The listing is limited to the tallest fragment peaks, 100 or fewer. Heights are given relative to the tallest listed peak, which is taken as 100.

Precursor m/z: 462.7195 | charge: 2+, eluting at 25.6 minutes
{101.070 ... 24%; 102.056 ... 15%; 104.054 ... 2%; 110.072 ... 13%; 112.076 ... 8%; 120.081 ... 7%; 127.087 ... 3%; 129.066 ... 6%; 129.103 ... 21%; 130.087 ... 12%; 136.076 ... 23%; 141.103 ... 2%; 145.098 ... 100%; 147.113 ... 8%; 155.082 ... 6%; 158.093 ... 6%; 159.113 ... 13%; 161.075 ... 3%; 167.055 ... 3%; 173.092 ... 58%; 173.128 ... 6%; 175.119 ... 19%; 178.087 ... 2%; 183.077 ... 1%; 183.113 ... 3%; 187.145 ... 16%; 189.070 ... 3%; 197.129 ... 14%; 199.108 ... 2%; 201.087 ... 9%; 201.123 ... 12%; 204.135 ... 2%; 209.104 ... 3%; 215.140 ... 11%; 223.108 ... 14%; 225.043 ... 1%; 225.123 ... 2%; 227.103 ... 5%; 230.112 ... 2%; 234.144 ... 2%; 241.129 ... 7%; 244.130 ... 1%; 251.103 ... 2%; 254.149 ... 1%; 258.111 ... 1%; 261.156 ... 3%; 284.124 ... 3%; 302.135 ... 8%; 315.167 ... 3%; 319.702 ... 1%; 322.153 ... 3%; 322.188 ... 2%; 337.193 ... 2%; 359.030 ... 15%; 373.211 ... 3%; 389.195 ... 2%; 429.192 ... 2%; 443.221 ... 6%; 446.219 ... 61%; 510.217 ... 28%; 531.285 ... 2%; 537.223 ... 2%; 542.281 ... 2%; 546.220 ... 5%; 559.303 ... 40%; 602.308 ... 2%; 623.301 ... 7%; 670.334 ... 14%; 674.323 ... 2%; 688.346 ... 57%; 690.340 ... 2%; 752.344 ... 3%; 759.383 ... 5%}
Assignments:
175.119,y1
322.153,y2
510.217,y4
623.301,y5
752.344,y6
173.092,b2
302.135,b3
158.093,y1-NH3
389.195,y3-CH4SO
446.219,y4-CH4SO
559.303,y5-CH4SO
688.346,y6-CH4SO
759.383,y7-CH4SO
155.082,b2-H2O
284.124,b3-H2O
145.098,a2
102.056,immonium E
104.054,immonium M
Possible identities: {"TAEIGMM(ox)R": 0.85, "TAEIGM(ox)MR": 0.15}
Molecular formula: C36H65N11O13S2
Theoretical neutral mass: 923.4205 Da
Explained intensity: 56%
Bonds covered: 5 of 7
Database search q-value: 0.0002
Source protein: ABC3 transporter permease C-terminal domain-containing protein (HMPREF9195_02080, A0AA87NKJ6)

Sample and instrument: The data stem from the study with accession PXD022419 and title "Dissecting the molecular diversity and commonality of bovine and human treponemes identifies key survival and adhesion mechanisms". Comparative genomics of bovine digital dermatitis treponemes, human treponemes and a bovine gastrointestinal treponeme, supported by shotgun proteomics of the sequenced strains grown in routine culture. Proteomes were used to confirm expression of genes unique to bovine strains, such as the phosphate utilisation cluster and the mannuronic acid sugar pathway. Experimental condition: organism: Treponema sp. T19; material: cell pellet. Enzymatic digestion was performed using trypsin. Acquired on Q Exactive.